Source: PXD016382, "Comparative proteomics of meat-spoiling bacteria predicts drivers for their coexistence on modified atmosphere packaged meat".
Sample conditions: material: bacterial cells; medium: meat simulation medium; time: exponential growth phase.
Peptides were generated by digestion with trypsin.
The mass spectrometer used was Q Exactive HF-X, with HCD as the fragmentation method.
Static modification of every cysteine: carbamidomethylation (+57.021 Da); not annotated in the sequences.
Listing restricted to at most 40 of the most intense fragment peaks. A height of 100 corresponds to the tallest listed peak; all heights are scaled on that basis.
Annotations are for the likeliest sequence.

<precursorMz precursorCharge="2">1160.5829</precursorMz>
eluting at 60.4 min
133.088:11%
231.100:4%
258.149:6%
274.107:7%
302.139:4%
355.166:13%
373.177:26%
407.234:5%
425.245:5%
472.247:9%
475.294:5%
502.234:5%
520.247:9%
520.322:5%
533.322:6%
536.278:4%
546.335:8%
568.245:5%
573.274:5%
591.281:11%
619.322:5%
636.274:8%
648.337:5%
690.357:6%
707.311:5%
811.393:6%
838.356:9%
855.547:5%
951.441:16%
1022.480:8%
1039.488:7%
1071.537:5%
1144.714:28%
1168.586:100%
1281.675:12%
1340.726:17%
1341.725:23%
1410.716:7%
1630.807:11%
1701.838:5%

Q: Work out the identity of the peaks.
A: y5 533.322; y9 1071.537; y10 1168.586; y11 1281.675; y12 1410.716; y14 1630.807; y15 1701.838; b3 302.139; b4 373.177; b5 472.247; b6 619.322; b7 690.357; b10 1039.488; b4-H2O 355.166; internal SAV 258.149; internal DSA 274.107; internal PPYYD 636.274; internal PPYYDA 707.311

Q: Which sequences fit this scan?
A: VDSAVFAGYEIPPYYDAMIAK
Assignment confidence: confident, 99%

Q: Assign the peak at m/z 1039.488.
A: m/z 1039.488 is identified as b10, representing the first 10 residues (VDSAVFAGYE), charge 1+.

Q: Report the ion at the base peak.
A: m/z 1168.586 is labelled y10, which refers to the last 10 residues (PPYYDAMIAK), charge 1+.

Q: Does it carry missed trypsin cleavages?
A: None present.